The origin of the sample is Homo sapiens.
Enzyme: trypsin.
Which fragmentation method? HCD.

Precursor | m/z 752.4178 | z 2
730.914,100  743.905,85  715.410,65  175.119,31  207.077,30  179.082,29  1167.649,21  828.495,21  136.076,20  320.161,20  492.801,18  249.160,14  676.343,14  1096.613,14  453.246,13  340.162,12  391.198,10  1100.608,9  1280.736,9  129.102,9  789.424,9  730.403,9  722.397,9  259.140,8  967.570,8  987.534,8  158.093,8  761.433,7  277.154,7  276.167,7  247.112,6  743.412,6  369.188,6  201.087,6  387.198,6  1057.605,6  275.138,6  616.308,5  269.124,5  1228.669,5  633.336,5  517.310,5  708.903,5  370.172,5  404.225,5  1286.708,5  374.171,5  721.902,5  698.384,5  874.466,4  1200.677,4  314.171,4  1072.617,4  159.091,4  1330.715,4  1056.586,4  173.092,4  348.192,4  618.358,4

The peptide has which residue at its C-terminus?
The residue is arginine (R).

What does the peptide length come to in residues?
It has 12 residues.

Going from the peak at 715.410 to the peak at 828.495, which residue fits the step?
Gap: 113.085 | Match: leucine or isoleucine (L/I) | Residue mass: 113.084

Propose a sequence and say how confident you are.
1. [Carbamyl]-YLAERIPTLQTR, probability 0.99

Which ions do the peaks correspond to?
imm(Y): 136.076
y1-17: 158.093
int(AE-28): 173.092
y1: 175.119
a1: 179.082
int(AE): 201.087
b1: 207.077
y2-17: 259.140
y2: 276.167
int(LAE): 314.171
b2: 320.161
y3-17: 387.198
b3: 391.198
y3: 404.225
y8(2+): 492.801
y4: 517.310
y5: 618.358
b5: 676.343
y6-17: 698.384
y6: 715.410
prec-18(2+): 743.412
prec-17(2+): 743.905
a6: 761.433
b6: 789.424
y7: 828.495
y8-17: 967.570
b8: 987.534
a9: 1072.617
y9-17: 1096.613
b9: 1100.608
y10-17: 1167.649
a10: 1200.677
b10: 1228.669
y11-17: 1280.736

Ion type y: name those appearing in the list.
y1, y2, y3, y4, y5, y6, y7 and y8.

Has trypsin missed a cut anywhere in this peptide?
It contains 1, located after R5.